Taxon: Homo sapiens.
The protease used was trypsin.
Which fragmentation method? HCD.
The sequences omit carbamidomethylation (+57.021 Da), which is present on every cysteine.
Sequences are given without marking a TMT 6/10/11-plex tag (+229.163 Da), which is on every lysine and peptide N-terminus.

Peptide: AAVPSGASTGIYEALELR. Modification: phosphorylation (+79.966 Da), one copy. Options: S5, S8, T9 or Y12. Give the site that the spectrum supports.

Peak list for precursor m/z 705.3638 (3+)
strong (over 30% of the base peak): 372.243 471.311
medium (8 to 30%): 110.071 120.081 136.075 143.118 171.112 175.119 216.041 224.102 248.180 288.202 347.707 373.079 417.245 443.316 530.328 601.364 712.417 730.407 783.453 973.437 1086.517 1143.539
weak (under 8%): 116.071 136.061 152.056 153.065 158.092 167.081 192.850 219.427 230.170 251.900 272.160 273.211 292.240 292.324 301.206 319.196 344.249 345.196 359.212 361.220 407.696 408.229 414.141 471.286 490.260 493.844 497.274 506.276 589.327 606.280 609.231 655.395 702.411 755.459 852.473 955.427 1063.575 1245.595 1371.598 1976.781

The site is Y12, and the peptide is written AAVPSGASTGIY[Phospho]EALELR. The ions y7 at 973.437, y8 at 1086.517 and y9 at 1143.539 fit Y12 and not T9. The assignment to Y12 agrees with y7 at 973.437, y8 at 1086.517 and y9 at 1143.539, while the assignment to S8 does not. Agreement with b6 at 712.417, y7 at 973.437 and y9 at 1143.539 is found for Y12 but not for S5.

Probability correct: 0.99
Matched peaks: 175.119: y1, 288.202: y2, 417.245: y3, 530.328: y4, 601.364: y5, 730.407: y6, 973.437: y7, 1086.517: y8, 1143.539: y9, 301.206: b1, 372.243: b2, 471.311: b3, 655.395: b5, 712.417: b6, 783.453: b7, 158.092: y1-NH3, 955.427: y7-H2O, 852.473: b8-H2O, 273.211: a1, 344.249: a2, 443.316: a3, 755.459: a7, 143.118: internal AV-CO, 171.112: internal AV, 272.160: internal TGI, 373.079: internal Y[Phospho]E, 414.141: internal GIY[Phospho], 136.075: immonium Y, 216.041: immonium Y(ph), 230.170: whole tag